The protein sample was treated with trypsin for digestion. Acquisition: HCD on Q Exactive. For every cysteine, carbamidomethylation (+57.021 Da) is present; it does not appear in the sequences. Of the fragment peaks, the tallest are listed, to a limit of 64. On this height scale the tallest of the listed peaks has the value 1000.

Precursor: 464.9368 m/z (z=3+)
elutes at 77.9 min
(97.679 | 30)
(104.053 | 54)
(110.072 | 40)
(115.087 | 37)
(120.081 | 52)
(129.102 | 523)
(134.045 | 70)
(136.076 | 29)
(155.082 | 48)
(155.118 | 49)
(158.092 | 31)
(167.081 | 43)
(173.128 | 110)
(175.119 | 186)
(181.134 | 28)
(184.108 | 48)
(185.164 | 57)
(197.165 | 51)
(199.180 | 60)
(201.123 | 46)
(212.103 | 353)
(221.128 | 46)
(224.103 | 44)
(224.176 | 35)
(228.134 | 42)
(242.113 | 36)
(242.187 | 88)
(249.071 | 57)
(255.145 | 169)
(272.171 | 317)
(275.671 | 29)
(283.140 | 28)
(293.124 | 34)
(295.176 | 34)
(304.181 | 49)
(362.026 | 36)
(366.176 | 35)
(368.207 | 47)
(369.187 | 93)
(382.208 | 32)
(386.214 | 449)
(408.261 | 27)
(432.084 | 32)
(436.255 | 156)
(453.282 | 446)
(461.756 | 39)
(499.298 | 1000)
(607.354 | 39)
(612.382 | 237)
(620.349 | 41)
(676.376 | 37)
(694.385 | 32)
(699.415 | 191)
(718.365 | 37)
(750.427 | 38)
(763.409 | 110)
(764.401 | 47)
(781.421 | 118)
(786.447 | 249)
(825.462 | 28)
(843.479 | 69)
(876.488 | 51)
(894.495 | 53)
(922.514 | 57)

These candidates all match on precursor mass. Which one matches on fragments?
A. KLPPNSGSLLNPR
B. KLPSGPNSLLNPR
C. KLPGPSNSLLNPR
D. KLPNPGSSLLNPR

Option: D; peptide: KLPNPGSSLLNPR. Matches (b and y ions) = 12 for A, 10 for B, 10 for C and 15 for D.

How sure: 99%
Marked peaks: 155.082 PG internal; 158.092 y1-NH3; 173.128 SL-CO internal; 175.119 y1; 184.108 PN-CO internal; 201.123 SL internal; 212.103 PN internal; 224.103 PGS-H2O internal; 224.176 b2-H2O; 228.134 LN internal; 242.113 PGS internal; 242.187 b2; 255.145 y2-NH3; 272.171 y2; 275.671 b5++; 295.176 b6-H2O++; 304.181 b6++; 366.176 PNPG internal; 368.207 y3-H2O; 369.187 y3-NH3; 382.208 b8-H2O++; 386.214 y3; 436.255 b4-NH3; 453.282 b4; 461.756 y9-H2O++; 499.298 y4; 607.354 b6; 612.382 y5; 676.376 b7-H2O; 694.385 b7; 699.415 y6; 763.409 b8-H2O; 781.421 b8; 786.447 y7; 825.462 y8-H2O; 876.488 b9-H2O; 894.495 b9; 922.514 y9-H2O